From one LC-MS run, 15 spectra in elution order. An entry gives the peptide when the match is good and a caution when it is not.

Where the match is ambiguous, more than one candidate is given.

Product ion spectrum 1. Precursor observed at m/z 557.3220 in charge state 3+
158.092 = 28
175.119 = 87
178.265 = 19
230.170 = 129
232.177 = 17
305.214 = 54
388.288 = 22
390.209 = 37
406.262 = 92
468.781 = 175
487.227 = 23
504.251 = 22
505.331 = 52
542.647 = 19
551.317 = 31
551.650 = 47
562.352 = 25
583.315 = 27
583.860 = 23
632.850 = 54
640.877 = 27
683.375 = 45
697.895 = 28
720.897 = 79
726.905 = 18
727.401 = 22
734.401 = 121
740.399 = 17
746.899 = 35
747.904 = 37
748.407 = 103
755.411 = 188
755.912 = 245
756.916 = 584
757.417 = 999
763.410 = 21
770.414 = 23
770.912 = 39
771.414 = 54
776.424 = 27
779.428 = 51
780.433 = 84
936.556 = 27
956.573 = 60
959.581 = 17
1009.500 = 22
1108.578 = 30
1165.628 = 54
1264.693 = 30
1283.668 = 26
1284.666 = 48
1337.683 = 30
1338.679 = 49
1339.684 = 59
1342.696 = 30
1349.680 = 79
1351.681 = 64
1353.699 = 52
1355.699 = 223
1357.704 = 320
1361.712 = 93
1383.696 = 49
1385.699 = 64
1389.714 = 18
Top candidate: [TMTpro]-TVGGDK[TMTpro]NGGTR (0.99)
Peaks accounted for: y(1)-NH3 (158.092); y(1) (175.119); whole tag (305.214); y(4) (390.209); b(1) (406.262); y(6)++ (468.781); y(5)-NH3 (487.227); y(5) (504.251); b(2) (505.331); precursor-H2O+++ (551.317); precursor-NH3+++ (551.650); b(3) (562.352); y(9)++ (583.315); b(6)++ (583.860); y(10)++ (632.850); b(7)++ (640.877); b(9)++ (697.895); b(5) (734.401); y(6) (936.556); y(9) (1165.628); y(10) (1264.693)

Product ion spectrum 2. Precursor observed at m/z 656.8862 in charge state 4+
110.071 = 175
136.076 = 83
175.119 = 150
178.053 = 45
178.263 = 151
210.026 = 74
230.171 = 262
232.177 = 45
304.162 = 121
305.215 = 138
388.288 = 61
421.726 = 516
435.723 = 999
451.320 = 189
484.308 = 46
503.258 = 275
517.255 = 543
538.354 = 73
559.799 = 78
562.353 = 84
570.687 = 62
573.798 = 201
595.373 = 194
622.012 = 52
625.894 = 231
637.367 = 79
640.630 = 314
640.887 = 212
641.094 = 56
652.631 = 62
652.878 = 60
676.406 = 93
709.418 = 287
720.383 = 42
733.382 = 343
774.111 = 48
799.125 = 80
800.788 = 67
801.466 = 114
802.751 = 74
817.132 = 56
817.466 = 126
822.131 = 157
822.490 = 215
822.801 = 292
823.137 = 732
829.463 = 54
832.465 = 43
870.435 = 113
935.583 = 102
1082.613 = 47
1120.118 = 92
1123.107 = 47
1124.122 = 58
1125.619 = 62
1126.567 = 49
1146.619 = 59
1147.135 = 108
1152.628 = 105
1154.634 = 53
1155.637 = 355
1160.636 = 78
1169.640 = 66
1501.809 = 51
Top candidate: [TMTpro]-TK[TMTpro]EGVVEITGK[TMTpro]HEER (0.90)
Peaks accounted for: imm. H (110.071); y(1) (175.119); y(2) (304.162); whole tag (305.215); b(3)++ (484.308); b(5)++ (562.353); y(8)++ (637.367); precursor-NH3++++ (652.631); precursor-NH3++++ isotope (652.878); b(7)++ (676.406); y(12)++ (829.463); y(7) (1160.636)
Likely interfering peptide: [TMTpro]-QQGDHYILNGSK[TMTpro] [z=3] - y(1) (451.320); y(2) (538.354); y(3) (595.373); y(4) (709.418); b(4) (733.382); b(5) (870.435); y(6) (935.583)

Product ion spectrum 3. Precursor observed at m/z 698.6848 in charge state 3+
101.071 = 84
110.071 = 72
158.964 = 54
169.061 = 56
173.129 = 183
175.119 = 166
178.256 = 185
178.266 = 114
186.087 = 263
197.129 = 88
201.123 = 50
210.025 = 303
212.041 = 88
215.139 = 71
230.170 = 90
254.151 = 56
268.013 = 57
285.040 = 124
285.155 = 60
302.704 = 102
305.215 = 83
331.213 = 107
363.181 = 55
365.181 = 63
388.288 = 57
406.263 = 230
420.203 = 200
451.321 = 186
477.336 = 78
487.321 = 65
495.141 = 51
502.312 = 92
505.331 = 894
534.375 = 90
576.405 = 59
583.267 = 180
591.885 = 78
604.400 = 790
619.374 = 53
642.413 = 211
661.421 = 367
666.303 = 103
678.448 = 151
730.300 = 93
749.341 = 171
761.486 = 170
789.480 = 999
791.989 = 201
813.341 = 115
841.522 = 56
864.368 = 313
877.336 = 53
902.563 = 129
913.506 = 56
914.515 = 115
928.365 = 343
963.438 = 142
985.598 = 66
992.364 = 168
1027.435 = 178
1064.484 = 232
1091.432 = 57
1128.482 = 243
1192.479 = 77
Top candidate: [TMTpro]-TVVGQITVDM[Oxidation]M[Oxidation]YGGMR (0.99)
Peaks accounted for: imm. Q (101.071); int(TV-CO) (173.129); y(1) (175.119); int(GQ) (186.087); int(IT-H2O) (197.129); int(TV) (201.123); int(IT) (215.139); int(VGQ) (285.155); whole tag (305.215); y(3) (363.181); b(1) (406.263); y(4) (420.203); a(2) (477.336); b(2)-H2O (487.321); b(2) (505.331); a(3) (576.405); y(5) (583.267); b(3) (604.400); b(4) (661.421); y(6)-CH4SO (666.303); y(6) (730.300); a(5) (761.486); b(5) (789.480); y(7)-CH4SO (813.341); y(7) (877.336); b(6) (902.563); y(8)-CH4SO (928.365); b(7)-H2O (985.598); y(8) (992.364); y(9)-CH4SO (1027.435); y(9) (1091.432); y(10)-CH4SO (1128.482); y(10) (1192.479)

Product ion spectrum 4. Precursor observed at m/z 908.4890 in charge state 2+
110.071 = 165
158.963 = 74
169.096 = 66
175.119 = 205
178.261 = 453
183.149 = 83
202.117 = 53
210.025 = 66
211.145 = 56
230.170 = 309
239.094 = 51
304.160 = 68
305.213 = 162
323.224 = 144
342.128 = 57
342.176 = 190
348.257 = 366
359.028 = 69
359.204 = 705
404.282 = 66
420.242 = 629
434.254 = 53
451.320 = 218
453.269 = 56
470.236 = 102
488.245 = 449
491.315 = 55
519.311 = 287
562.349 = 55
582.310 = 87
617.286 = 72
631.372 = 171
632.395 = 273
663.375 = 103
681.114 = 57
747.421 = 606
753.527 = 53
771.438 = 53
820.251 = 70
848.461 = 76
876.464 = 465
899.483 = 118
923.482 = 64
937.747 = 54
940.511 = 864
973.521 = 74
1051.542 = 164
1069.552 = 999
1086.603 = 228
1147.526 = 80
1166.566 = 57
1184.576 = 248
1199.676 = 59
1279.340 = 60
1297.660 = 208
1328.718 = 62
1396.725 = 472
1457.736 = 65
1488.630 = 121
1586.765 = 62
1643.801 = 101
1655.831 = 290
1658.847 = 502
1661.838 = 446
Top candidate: [TMTpro]-DVIDEPIIEEPSR (0.99)
Peaks accounted for: y(1) (175.119); int(PI-CO) (183.149); int(PI) (211.145); whole tag (305.213); int(DEP) (342.128); y(3)-NH3 (342.176); y(3) (359.204); b(1) (420.242); int(EPII) (453.269); y(4)-H2O (470.236); y(4) (488.245); a(2) (491.315); b(2) (519.311); int(PIIEE) (582.310); y(5) (617.286); b(3) (632.395); b(4) (747.421); b(5) (876.464); precursor-H2O++ (899.483); y(8)-NH3 (923.482); y(8) (940.511); b(6) (973.521); y(9)-H2O (1051.542); y(9) (1069.552); b(7) (1086.603); y(10)-H2O (1166.566); y(10) (1184.576); b(8) (1199.676); y(11) (1297.660); b(9) (1328.718); y(12) (1396.725)

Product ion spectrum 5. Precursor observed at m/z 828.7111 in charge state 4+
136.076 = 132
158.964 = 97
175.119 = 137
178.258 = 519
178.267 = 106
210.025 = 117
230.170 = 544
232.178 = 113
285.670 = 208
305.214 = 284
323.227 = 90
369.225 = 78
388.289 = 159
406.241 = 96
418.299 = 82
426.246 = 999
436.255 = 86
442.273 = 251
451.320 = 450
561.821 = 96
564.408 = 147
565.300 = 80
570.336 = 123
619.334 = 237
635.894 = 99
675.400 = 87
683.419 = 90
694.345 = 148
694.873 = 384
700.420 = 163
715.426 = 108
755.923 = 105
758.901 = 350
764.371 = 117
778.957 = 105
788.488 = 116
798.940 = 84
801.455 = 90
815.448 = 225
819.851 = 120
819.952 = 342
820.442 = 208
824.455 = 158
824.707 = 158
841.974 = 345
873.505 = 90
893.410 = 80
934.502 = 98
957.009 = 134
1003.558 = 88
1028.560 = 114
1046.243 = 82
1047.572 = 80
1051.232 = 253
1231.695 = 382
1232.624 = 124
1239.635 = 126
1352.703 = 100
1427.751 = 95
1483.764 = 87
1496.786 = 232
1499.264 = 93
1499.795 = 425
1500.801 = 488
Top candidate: [TMTpro]-MEEFK[TMTpro]DQLPADEC[Carbamidomethyl]NK[TMTpro]LK[TMTpro] (0.99)
Peaks accounted for: whole tag (305.214); b(1) (436.255); y(1) (451.320); y(2) (564.408); b(2) (565.300); y(5)++ (635.894); b(3) (694.345); b(6)++ (694.873); y(6)++ (700.420); b(7)++ (758.901); b(8)++ (815.448); precursor-NH3++++ (824.455); precursor-NH3++++ isotope (824.707); y(9)++ (841.974); y(14)+++ (873.505); b(11)++ (957.009); b(7)-NH3 (1499.795); b(7)-NH3 isotope (1500.801)
Likely interfering peptide: [TMTpro]-LEQLSAGLDGPPR [z=2] - y(1) (175.119); y(3) (369.225); y(4) (426.246); b(3) (675.400); b(4) (788.488); b(9) (1231.695); y(12) (1239.635)

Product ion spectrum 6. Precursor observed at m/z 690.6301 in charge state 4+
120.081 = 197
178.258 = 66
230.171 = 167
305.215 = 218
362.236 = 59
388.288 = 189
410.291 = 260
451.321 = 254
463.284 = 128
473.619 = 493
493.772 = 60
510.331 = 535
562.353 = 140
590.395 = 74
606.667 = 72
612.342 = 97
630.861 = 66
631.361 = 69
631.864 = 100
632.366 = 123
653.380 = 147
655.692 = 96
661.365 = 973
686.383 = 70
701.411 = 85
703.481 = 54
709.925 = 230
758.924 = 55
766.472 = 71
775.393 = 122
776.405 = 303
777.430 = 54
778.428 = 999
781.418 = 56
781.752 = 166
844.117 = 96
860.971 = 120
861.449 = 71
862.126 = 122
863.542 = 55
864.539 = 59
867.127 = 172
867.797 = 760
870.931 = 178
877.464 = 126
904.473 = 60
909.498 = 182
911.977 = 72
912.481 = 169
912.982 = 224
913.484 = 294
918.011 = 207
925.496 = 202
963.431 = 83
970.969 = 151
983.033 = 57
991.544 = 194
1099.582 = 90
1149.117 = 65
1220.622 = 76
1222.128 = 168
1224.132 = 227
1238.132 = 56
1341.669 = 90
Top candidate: [TMTpro]-GTVTDFPGFDGRADAEVLRK[TMTpro] (0.90)
Peaks accounted for: imm. F (120.081); whole tag (305.215); b(1) (362.236); y(4)++ (410.291); y(1) (451.321); b(2) (463.284); y(10)+++ (473.619); y(6)++ (510.331); b(3) (562.353); y(2)-NH3 (590.395); y(14)+++ (612.342); y(15)+++ (661.365); y(10)-NH3++ (701.411); y(3)-NH3 (703.481); y(10)++ (709.925); y(11)-NH3++ (758.924); b(5) (778.428); y(13)-NH3++ (860.971); b(14)++ (870.931); y(14)-NH3++ (909.498); y(14)++ (918.011); b(6) (925.496); b(16)++ (970.969); y(15)-NH3++ (983.033); y(15)++ (991.544); y(17)++ (1099.582); y(18)++ (1149.117); b(10) (1341.669)

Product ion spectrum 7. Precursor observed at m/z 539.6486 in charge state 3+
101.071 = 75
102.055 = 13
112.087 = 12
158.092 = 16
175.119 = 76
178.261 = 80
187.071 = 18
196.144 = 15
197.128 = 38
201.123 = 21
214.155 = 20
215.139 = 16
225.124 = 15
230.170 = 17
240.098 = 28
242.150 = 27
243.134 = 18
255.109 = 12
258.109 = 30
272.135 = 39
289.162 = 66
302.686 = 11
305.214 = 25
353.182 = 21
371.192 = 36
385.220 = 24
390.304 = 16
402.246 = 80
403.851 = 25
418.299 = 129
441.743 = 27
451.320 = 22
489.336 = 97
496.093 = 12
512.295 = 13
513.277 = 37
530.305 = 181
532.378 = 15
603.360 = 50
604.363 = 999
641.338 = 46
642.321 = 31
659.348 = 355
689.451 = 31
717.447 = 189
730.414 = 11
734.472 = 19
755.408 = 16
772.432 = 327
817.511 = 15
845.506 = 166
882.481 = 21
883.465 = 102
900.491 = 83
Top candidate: [TMTpro]-LADIQIEQLNR (0.99)
Peaks accounted for: imm. Q (101.071); imm. E (102.055); imm. R-NH3 (112.087); y(1)-NH3 (158.092); y(1) (175.119); int(AD) (187.071); int(IQ-CO) (214.155); int(IE-CO) (215.139); int(IE-H2O) (225.124); int(EQ-H2O) (240.098); int(IQ) (242.150); int(IE) (243.134); int(EQ) (258.109); y(2)-NH3 (272.135); y(2) (289.162); whole tag (305.214); int(QIE-H2O) (353.182); int(QIE) (371.192); y(3)-NH3 (385.220); a(1) (390.304); y(3) (402.246); b(1) (418.299); y(7)-H2O++ (441.743); b(2) (489.336); y(4)-H2O (512.295); y(4)-NH3 (513.277); y(4) (530.305); b(3) (604.363); y(5)-H2O (641.338); y(5)-NH3 (642.321); y(5) (659.348); a(4) (689.451); b(4) (717.447); y(6)-NH3 (755.408); y(6) (772.432); a(5) (817.511); b(5) (845.506); y(7)-H2O (882.481); y(7)-NH3 (883.465); y(7) (900.491)

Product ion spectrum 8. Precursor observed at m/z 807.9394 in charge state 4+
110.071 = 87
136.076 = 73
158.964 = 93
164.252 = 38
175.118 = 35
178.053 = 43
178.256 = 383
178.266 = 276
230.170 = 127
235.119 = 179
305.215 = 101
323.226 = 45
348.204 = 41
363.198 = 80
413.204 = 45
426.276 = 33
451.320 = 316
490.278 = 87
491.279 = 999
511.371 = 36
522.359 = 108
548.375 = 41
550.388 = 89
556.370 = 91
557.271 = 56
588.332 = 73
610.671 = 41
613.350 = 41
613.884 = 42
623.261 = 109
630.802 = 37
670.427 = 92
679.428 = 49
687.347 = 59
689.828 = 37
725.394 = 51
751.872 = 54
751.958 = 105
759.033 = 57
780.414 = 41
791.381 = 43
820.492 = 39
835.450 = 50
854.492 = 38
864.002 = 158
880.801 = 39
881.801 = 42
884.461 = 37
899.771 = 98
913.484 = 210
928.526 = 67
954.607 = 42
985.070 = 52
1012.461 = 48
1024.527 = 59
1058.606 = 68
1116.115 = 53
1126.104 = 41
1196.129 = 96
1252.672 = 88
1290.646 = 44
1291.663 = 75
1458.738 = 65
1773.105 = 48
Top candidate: [TMTpro]-ADPHLC[Carbamidomethyl]DFLESHYLDK[TMTpro]EVK[TMTpro] (0.99)
Peaks accounted for: imm. H (110.071); imm. Y (136.076); int(PH) (235.119); whole tag (305.215); int(PHL) (348.204); b(4)++ (363.198); y(1) (451.320); b(2) (491.279); y(2) (550.388); y(4)++ (556.370); b(7)++ (557.271); b(3) (588.332); y(5)++ (613.884); int(PHLC[Carbamidomethyl]D) (623.261); b(8)++ (630.802); y(6)++ (670.427); y(3) (679.428); b(9)++ (687.347); b(4) (725.394); b(10)++ (751.872); y(7)++ (751.958); y(8)++ (820.492); y(15)+++ (835.450); y(9)++ (864.002); y(17)+++ (913.484); y(10)++ (928.526); y(11)++ (985.070); y(12)++ (1058.606); y(13)++ (1116.115); y(14)++ (1196.129); y(15)++ (1252.672)

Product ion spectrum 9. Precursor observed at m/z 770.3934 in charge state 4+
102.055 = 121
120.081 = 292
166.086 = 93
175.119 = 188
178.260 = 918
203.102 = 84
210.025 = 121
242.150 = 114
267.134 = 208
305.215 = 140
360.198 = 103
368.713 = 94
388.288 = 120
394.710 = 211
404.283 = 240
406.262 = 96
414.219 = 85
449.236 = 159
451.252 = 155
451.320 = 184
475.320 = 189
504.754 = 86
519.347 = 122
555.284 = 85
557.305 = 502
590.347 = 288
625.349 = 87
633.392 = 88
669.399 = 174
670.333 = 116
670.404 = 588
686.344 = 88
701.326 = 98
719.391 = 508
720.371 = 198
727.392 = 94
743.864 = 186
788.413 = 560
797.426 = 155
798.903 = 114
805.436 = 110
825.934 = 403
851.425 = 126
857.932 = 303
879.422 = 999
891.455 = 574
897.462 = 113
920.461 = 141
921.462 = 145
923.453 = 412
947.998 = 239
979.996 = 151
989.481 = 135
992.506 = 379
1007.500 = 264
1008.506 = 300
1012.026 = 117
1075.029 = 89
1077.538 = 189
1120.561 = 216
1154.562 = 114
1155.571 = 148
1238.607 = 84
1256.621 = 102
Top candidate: [TMTpro]-VADEC[Carbamidomethyl]IQIMGGM[Oxidation]GFMK[TMTpro]EPGVER (0.95)
Peaks accounted for: imm. E (102.055); imm. F (120.081); y(1) (175.119); whole tag (305.215); b(1) (404.283); b(2) (475.320); y(5) (557.305); b(3) (590.347); y(8)++ (625.349); y(6) (686.344); b(4) (719.391); y(10)++ (727.392); y(13)-CH4SO++ (825.934); a(5) (851.425); y(13)++ (857.932); b(5) (879.422); y(14)-CH4SO++ (891.455); y(14)++ (923.453); y(15)-CH4SO++ (947.998); y(15)++ (979.996); b(6) (992.506); b(7) (1120.561)

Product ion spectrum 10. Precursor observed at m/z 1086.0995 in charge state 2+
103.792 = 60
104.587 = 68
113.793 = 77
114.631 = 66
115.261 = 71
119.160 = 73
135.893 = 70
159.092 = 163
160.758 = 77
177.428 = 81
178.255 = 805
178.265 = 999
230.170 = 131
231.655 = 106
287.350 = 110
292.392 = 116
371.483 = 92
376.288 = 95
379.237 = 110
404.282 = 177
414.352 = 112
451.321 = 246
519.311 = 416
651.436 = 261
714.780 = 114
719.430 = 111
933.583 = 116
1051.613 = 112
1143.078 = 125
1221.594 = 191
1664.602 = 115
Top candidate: [TMTpro]-VDISSNGEDWISLK[TMTpro] (0.90)
Peaks accounted for: imm. W (159.092); a(1) (376.288); b(1) (404.282); y(1) (451.321); b(2) (519.311); y(3) (651.436); b(4) (719.430); y(5)-NH3 (933.583); b(9) (1221.594)

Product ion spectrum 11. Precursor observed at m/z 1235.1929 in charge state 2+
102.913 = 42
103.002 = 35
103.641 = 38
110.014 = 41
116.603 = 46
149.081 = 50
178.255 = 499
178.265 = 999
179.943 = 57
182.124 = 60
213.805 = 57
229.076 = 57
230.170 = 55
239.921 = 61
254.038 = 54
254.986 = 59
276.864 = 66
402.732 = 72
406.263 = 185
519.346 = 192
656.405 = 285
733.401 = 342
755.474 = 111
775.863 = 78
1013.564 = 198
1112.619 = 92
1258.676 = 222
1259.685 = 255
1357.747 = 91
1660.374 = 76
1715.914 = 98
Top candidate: [TMTpro]-TLHVEEVVPSVIEPSFGLGR (0.90)
Peaks accounted for: b(1) (406.263); b(2) (519.346); b(3) (656.405); y(7) (733.401); b(4) (755.474); b(6) (1013.564); b(7) (1112.619); y(12) (1258.676); y(12) isotope (1259.685); y(13) (1357.747)

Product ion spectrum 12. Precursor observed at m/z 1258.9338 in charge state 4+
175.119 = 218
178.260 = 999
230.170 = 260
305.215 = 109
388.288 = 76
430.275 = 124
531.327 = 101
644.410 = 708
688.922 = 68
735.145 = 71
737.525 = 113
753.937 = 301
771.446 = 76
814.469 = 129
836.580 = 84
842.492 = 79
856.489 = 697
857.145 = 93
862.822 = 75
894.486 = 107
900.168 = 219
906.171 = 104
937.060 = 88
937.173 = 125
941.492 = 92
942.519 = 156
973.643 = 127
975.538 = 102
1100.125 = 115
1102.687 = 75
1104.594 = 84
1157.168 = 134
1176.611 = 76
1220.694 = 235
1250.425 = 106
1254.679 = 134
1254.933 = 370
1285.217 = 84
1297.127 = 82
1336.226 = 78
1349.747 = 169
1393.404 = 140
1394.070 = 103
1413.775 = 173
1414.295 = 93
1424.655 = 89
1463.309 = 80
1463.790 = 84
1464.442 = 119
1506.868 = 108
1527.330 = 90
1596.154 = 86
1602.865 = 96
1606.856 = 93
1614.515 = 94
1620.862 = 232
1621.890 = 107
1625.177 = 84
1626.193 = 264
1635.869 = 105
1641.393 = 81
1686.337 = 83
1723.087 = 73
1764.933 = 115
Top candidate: [TMTpro]-K[TMTpro]VHEEEIRELQAQLQEQQVQVEMDMSK[TMTpro]PDLTAALR (0.99)
Peaks accounted for: y(1) (175.119); whole tag (305.215); y(4) (430.275); y(5) (531.327); y(6) (644.410); y(11)++ (753.937); b(14)+++ (771.446); b(2) (836.580); y(8) (856.489); b(16)+++ (857.145); y(14)++ (941.492); b(18)+++ (942.519); b(3) (973.643); b(19)+++ (975.538); b(13)++ (1100.125); b(4) (1102.687); y(17)++ (1104.594); b(15)++ (1220.694); precursor-NH3++++ (1254.679); precursor-NH3++++ isotope (1254.933); b(16)++ (1285.217); y(11) (1506.868); y(12) (1621.890)

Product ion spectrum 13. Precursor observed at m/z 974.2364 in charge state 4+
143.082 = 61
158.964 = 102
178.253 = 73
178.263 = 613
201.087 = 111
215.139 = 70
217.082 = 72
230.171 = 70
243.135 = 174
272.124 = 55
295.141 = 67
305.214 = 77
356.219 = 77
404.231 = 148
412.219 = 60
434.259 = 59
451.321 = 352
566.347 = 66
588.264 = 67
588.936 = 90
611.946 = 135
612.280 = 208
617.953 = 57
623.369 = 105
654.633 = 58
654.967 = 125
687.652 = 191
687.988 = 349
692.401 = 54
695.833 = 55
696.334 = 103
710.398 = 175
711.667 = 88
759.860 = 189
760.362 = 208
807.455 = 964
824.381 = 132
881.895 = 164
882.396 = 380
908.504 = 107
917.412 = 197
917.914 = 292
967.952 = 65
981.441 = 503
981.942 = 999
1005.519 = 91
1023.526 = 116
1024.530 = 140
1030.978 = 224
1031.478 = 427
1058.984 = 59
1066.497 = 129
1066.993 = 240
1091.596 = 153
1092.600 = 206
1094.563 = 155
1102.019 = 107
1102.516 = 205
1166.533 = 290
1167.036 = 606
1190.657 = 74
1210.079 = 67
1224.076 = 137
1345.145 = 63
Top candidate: [TMTpro]-EEGGENRDQAQEDAQVAAEILEIADTPSGDK[TMTpro] (0.99)
Peaks accounted for: int(AAE) (272.124); whole tag (305.214); int(EIL) (356.219); y(5)++ (404.231); b(1) (434.259); y(1) (451.321); y(2) (566.347); y(3) (623.369); b(10)++ (695.833); y(4) (710.398); b(11)++ (759.860); b(11)++ isotope (760.362); y(5) (807.455); b(12)++ (824.381); b(13)++ (881.895); y(6) (908.504); b(14)++ (917.412); b(14)++ isotope (917.914); b(15)++ (981.441); b(15)++ isotope (981.942); y(7)-H2O (1005.519); y(7) (1023.526); y(7) isotope (1024.530); b(16)++ (1030.978); b(16)++ isotope (1031.478); b(17)++ (1066.497); b(17)++ isotope (1066.993); y(8) (1094.563); b(18)++ (1102.019); b(18)++ isotope (1102.516); b(19)++ (1166.533); b(19)++ isotope (1167.036)

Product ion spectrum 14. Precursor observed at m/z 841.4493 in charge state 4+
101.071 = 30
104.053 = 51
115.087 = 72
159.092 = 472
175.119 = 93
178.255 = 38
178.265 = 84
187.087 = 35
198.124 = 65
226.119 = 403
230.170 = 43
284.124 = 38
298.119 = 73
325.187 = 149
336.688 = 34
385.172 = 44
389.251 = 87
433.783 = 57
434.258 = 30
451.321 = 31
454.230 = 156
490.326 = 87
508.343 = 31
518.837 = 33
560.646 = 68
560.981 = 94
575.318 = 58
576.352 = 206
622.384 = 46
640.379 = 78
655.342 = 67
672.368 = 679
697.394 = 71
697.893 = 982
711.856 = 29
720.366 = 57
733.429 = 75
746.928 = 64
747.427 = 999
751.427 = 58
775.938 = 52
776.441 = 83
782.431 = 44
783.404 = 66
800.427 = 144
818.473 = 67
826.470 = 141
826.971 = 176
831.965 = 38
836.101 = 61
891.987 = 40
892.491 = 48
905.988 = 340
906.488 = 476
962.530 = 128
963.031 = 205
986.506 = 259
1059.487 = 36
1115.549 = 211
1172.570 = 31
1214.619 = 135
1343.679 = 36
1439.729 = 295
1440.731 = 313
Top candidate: [TMTpro]-EK[TMTpro]LGDQDVWMLPQVEWQPGETLR (0.99)
Peaks accounted for: imm. Q (101.071); imm. M (104.053); imm. W (159.092); y(1) (175.119); int(PQ-CO) (198.124); int(PQ) (226.119); int(PGE) (284.124); int(PQV) (325.187); y(6)++ (336.688); int(PGET) (385.172); y(3) (389.251); b(2)++ (433.783); b(1) (434.258); int(PQVE) (454.230); b(3)++ (490.326); b(4)++ (518.837); y(5) (575.318); b(5)++ (576.352); b(6)++ (640.379); y(6)-NH3 (655.342); y(6) (672.368); b(7)++ (697.893); y(12)-NH3++ (711.856); y(12)++ (720.366); b(8)++ (747.427); y(7)-NH3 (783.404); y(7) (800.427); b(10)++ (905.988); b(10)++ isotope (906.488); b(11)++ (962.530); b(11)++ isotope (963.031); y(8) (986.506); y(9) (1115.549); y(10) (1214.619); y(12) (1439.729); y(12) isotope (1440.731)

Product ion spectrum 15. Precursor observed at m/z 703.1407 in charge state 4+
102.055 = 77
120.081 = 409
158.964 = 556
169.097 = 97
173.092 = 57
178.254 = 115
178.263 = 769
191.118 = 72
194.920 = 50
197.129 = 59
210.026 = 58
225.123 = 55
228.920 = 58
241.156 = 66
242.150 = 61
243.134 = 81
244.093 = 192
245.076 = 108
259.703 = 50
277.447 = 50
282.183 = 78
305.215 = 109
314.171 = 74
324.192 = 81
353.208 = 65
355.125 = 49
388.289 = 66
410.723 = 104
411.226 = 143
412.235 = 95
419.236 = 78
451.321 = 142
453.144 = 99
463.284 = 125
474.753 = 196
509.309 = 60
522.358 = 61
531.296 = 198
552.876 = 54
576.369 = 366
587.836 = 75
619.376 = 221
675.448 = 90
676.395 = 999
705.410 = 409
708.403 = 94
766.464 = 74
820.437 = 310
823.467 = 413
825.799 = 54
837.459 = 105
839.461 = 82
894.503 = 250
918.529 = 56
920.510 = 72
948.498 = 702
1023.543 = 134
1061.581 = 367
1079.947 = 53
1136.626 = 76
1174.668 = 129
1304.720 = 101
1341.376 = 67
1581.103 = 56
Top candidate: [TMTpro]-GTLEDQIIQANPALEAFGNAK[TMTpro] at M+1 (0.65); or [TMTpro]-GTLEDQIISANPLLEAFGNAK[TMTpro] (0.25)
Peaks accounted for under the best match: imm. E (102.055); imm. F (120.081); int(PA) (169.097); int(LE-H2O) (225.123); int(QI) (242.150); int(LE) (243.134); int(DQ) (244.093); int(ED) (245.076); int(PAL) (282.183); whole tag (305.215); int(ALE) (314.171); int(PALE) (411.226); y(5)-NH3++ (412.235); y(1) (451.321); b(2) (463.284); y(2) (522.358); b(3) (576.369); y(3)-NH3 (619.376); y(4)-NH3 (676.395); b(4) (705.410); b(5) (820.437); y(5)-NH3 (823.467); y(6)-NH3 (894.503); b(6) (948.498); y(7)-NH3 (1023.543); b(7) (1061.581); y(8)-NH3 (1136.626); b(8) (1174.668); y(10)-NH3 (1304.720)

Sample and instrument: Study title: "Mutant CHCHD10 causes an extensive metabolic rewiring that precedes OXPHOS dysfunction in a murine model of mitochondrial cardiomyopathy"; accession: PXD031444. The sample was sourced from Mus musculus. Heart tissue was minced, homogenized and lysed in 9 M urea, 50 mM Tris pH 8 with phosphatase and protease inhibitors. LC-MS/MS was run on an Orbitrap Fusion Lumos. Sample details: material: heart. Proteins were subjected to digestion with trypsin. The instrument was Orbitrap Fusion Lumos, and the fragmentation method was HCD.